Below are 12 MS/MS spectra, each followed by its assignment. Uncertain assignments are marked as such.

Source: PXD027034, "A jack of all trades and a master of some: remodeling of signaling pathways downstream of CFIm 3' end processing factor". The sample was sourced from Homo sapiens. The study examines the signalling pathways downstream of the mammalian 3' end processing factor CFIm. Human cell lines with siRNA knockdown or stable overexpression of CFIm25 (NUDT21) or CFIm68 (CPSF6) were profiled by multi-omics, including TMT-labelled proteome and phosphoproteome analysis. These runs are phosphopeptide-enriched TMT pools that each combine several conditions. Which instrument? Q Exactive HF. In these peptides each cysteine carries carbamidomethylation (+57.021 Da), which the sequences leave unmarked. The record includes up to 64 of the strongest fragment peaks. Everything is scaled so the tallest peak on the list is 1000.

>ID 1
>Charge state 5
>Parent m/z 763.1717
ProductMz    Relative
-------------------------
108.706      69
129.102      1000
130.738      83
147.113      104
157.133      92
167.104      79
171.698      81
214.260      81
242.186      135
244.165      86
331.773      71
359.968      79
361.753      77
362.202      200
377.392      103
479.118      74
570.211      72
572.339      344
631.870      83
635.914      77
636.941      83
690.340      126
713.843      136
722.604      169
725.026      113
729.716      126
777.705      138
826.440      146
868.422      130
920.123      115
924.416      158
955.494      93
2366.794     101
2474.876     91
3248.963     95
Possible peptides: no confident match

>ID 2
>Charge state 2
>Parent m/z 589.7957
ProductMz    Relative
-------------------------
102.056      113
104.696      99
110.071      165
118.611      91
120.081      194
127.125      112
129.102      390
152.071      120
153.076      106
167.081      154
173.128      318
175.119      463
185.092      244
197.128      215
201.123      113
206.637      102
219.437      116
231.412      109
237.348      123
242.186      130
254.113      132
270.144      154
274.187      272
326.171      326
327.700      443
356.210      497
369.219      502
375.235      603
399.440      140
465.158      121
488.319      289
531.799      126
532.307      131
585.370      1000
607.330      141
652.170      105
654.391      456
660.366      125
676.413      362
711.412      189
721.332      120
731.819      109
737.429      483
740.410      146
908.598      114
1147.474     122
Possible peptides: no reliable match

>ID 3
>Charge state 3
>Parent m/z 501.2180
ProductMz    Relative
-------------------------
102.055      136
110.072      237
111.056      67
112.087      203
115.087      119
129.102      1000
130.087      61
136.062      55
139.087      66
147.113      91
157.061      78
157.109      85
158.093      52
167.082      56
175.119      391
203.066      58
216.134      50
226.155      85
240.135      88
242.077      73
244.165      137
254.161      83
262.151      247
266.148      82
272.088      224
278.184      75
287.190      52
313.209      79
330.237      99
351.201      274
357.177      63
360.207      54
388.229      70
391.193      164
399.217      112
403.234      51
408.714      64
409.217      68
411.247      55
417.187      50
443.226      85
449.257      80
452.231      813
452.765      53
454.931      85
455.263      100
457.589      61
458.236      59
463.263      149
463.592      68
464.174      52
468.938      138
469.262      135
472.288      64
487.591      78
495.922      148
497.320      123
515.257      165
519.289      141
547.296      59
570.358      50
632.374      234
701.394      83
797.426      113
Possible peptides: unknown

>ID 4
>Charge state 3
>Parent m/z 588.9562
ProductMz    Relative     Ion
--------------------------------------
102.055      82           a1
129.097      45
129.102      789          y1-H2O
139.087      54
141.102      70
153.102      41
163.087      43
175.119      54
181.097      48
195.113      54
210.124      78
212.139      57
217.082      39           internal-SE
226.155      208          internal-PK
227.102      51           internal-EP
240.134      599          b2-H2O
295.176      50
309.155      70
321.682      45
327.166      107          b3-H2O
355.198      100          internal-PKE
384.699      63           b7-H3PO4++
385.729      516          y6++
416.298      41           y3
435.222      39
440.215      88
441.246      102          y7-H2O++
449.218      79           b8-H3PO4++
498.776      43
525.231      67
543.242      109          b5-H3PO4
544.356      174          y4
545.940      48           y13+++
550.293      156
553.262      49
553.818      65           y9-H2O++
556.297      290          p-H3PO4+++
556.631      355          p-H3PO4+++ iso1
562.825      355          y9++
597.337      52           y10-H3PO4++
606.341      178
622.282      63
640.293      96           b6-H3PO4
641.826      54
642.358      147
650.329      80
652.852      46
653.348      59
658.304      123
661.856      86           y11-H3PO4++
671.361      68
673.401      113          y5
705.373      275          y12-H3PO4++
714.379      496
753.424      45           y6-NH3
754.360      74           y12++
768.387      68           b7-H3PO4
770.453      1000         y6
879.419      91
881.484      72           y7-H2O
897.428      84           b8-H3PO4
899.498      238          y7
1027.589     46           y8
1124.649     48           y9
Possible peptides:
  (ac)-SKSES(ph)PKEPEQLRK - 0.85
  (ac)-SKS(ph)ESPKEPEQLRK - 0.10

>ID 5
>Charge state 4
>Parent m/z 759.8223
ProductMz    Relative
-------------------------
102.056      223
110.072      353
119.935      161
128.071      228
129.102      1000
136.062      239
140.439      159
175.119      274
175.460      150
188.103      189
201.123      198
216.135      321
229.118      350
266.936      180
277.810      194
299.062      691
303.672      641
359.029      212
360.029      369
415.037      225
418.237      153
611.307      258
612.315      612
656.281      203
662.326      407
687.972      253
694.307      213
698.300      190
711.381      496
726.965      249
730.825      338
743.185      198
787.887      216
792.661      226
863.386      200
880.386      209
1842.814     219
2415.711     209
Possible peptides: not identified

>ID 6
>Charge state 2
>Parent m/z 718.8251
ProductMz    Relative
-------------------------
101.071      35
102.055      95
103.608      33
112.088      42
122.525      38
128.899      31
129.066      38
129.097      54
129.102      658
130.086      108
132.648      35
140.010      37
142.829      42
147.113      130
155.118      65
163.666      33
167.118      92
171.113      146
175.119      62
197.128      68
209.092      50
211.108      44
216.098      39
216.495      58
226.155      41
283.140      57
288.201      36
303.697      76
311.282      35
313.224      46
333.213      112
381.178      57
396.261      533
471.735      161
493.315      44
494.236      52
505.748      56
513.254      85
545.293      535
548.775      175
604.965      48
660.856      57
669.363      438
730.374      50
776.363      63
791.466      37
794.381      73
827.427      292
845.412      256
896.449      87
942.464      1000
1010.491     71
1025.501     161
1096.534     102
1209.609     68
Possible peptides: no peptide assigned

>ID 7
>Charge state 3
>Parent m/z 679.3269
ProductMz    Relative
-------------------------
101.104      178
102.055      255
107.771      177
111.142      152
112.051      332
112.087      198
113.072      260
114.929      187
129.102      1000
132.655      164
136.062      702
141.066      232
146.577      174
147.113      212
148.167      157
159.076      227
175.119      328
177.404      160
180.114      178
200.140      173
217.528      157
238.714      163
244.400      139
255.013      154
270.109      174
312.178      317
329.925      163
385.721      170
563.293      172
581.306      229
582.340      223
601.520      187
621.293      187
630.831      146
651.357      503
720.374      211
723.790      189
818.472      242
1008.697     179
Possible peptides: unidentified

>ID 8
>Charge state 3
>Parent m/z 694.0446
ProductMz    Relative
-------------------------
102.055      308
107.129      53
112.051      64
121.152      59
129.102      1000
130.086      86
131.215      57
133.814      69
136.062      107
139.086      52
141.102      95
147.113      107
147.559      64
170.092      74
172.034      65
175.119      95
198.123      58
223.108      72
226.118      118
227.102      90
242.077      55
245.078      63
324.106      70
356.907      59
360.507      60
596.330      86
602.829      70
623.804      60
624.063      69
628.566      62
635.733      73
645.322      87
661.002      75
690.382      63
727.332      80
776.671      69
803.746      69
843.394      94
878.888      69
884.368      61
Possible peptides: no peptide assigned

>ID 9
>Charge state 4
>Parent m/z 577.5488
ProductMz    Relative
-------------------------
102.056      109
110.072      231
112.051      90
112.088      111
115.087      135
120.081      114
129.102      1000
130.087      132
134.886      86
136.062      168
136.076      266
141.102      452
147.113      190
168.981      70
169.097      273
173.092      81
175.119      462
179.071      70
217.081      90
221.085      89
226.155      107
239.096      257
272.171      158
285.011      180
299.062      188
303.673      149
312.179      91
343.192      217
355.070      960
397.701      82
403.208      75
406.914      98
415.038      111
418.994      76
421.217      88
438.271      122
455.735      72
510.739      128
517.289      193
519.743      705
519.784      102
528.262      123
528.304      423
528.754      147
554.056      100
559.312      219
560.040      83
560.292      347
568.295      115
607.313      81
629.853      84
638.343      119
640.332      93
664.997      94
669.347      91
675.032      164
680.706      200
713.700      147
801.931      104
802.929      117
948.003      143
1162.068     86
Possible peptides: not identified

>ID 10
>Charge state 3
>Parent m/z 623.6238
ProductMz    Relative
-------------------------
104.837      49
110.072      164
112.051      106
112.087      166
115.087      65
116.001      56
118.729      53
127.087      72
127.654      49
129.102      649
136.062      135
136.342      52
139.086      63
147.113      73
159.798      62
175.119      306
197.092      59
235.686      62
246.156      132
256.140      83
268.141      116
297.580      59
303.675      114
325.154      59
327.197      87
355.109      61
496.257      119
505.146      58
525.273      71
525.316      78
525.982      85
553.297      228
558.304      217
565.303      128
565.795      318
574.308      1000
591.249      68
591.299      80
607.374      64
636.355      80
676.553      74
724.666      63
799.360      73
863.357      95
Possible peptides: unassigned

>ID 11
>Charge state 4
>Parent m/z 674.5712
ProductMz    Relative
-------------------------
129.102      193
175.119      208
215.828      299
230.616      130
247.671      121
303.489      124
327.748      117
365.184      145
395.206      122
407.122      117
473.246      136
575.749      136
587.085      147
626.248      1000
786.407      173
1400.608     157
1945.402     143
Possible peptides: not identified

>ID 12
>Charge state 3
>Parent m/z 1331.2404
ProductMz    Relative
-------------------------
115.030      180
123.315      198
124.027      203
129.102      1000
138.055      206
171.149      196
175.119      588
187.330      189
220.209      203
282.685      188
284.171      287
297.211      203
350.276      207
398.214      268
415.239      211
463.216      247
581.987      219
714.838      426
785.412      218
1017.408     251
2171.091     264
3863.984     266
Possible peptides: unassigned